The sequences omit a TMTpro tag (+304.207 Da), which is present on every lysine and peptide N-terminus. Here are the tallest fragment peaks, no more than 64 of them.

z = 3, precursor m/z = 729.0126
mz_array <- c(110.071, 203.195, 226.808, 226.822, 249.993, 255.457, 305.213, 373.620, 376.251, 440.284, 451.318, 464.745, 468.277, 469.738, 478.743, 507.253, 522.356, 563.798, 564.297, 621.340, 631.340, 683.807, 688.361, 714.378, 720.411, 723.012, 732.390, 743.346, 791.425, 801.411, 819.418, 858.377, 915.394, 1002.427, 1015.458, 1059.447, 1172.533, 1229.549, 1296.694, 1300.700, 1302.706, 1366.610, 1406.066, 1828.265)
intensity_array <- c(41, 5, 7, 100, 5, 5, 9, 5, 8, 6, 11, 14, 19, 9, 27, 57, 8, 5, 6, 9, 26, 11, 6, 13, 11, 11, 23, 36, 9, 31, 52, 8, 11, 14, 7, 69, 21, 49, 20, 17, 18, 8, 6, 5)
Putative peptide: YYTSHGIGSGDGNYAYR
Match probability: 99%
Mods: only the fixed ones | Molecular formula: C91[13C]7H138N24[15N]2O31 | Mass error: -1.7 ppm | Backbone bonds with an ion: 11 of 16 | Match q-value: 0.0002 | Observed mass: 2184.016 Da | Order taken from the database: G12-R17
Peak assignments: 1059.447 y10, 507.253 b6(2+), 819.418 b4, 1229.549 y12, 110.071 imm(H), 743.346 y6, 801.411 b4-18, 478.743 b5(2+), 631.340 b2, 732.390 b3, 1172.533 y11, 468.277 b1, 1002.427 y9, 714.378 b3-18, 915.394 y8, 723.012 precursor-18(3+), 683.807 y13(2+), 469.738 b5-18(2+), 305.213 tag ion, 791.425 a4, 858.377 y7, 1366.610 y13, 440.284 a1, 564.297 b7(2+)+i, 563.798 b7(2+)

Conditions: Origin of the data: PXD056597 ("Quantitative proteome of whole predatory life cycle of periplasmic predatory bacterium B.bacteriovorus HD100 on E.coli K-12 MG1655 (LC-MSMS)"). Taxon: Bdellovibrio bacteriovorus HD100. Conditions of this sample: strain: HD100 and K-12 MG1655; material: cell pellet; genotype: wild type; medium: Ca/HEPES buffer. Proteolytic enzyme: trypsin. Acquisition was done on Orbitrap Fusion Lumos.